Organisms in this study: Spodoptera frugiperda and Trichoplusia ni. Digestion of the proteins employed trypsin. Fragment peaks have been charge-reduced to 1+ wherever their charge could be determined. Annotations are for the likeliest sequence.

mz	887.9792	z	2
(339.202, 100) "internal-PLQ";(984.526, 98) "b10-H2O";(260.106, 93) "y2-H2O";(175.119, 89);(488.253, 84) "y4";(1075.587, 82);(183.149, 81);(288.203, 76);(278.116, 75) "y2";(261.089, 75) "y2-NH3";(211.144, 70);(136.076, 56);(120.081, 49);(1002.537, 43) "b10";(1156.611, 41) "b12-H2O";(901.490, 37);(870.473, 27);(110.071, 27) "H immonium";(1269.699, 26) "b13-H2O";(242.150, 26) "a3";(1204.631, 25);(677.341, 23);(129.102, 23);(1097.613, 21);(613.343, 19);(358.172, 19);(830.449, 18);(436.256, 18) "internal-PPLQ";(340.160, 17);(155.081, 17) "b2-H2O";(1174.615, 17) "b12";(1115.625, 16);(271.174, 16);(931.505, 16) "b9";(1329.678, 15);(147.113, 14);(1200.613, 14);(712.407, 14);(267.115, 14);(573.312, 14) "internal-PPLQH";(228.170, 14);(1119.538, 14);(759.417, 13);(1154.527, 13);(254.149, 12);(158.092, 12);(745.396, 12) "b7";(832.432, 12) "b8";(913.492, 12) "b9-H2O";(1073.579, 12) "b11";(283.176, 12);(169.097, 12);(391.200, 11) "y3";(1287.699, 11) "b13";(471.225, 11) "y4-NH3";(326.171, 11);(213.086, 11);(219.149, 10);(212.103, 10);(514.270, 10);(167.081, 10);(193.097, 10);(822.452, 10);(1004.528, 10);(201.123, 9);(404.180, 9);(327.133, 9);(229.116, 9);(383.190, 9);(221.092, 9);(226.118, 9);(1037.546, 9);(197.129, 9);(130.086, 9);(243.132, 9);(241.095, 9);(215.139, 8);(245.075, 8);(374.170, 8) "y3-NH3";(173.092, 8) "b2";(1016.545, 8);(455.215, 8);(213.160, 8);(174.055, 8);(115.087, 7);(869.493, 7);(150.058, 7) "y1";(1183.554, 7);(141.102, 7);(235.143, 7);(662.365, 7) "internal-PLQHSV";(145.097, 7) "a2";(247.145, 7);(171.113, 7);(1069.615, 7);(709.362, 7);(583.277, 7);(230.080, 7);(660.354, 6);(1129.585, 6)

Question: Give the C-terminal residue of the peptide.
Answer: Residue: methionine (M).

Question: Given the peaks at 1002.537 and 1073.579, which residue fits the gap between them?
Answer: A gap of 71.042 fits alanine (A), residue mass 71.037.

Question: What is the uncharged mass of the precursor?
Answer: The calculation (m/z − 1.00728) × 2 returns 1773.944 Da.

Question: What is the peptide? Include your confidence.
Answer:
1. TAPPLQHSVAATIPLQM (99%)

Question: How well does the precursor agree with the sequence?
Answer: The computed m/z is 887.9796; the error is therefore -0.5 ppm.